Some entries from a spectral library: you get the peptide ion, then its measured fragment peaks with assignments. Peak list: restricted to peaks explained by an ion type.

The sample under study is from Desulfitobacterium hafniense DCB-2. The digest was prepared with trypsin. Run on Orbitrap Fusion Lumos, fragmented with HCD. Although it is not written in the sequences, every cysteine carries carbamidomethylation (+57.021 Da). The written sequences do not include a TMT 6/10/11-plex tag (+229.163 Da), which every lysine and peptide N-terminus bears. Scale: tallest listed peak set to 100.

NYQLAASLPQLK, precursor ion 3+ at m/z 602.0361
BEGIN PEAKS
> 136.077	3.8 = imm. Y
> 185.130	2.5 = internal LA
> 198.126	7.1 = internal PQ-CO
> 226.121	25.9 = internal PQ
> 230.173	21.5 = intact tag
> 316.222	2.6 = a1
> 339.206	3.5 = internal LPQ
> 344.217	18.3 = b1
> 349.230	7.5 = y4-NH3++
> 357.743	16.4 = y4++
> 376.280	46.4 = y1
> 479.287	7.4 = a2
> 489.366	55.5 = y2
> 507.283	24.0 = b2
> 600.399	14.3 = y3-NH3
> 607.347	9.7 = a3
> 617.425	24.9 = y3
> 635.342	100.0 = b3
> 714.479	97.5 = y4
> 720.432	8.5 = a4
> 731.401	3.1 = b4-NH3
> 748.428	57.5 = b4
> 791.470	3.0 = a5
> 802.439	2.7 = b5-NH3
> 819.465	33.7 = b5
> 890.503	21.1 = b6
> 949.540	5.0 = a7
> 959.525	36.8 = b7-H2O
> 977.536	19.0 = b7
> 1072.611	3.1 = b8-H2O
END PEAKS
Estimated confidence: 99%